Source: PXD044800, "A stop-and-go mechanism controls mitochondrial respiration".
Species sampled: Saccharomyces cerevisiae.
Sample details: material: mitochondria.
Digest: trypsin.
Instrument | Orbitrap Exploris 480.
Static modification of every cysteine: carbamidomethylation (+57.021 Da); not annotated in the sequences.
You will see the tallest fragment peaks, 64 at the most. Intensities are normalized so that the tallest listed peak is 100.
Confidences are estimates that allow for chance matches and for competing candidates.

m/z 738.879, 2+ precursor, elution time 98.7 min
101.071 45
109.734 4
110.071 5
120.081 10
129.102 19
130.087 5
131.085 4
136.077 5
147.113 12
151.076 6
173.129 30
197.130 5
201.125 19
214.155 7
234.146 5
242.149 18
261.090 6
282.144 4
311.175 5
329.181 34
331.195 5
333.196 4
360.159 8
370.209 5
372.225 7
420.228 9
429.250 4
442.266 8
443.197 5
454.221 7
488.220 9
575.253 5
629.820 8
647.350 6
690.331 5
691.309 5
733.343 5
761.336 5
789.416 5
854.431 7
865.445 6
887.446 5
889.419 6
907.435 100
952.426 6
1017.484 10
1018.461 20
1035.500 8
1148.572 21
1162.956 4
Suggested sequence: SLQLQPM[Dioxidation]VQSWK 90%
Intensity explained: 78%
Protein match: MIOREX complex component 9 (MRX9, Q07349)
Location: 202-213
Species: Saccharomyces cerevisiae
Precursor neutral mass: 1475.743 Da
Stretches of unproven order: S1-L2, P6-M7, V8-Q9
Peak identities: 101.071 = imm Q, 129.102 = y1-H2O, 130.087 = y1-NH3, 147.113 = y1, 173.129 = a2, 201.125 = b2, 214.155 = int. LQ-CO, 242.149 = int. LQ, 261.090 = int. PM[Dioxidation], 311.175 = b3-H2O, 329.181 = b3, 333.196 = y2, 360.159 = int. PM[Dioxidation]V, 370.209 = int. QLQ, 420.228 = y3, 442.266 = b4, 454.221 = y7++, 488.220 = int. QPM[Dioxidation]V, 575.253 = int. PM[Dioxidation]VQS, 629.820 = y10-H2O++, 647.350 = y5, 889.419 = y7-H2O, 907.435 = y7, 1017.484 = y8-H2O, 1018.461 = y8-NH3, 1035.500 = y8, 1148.572 = y9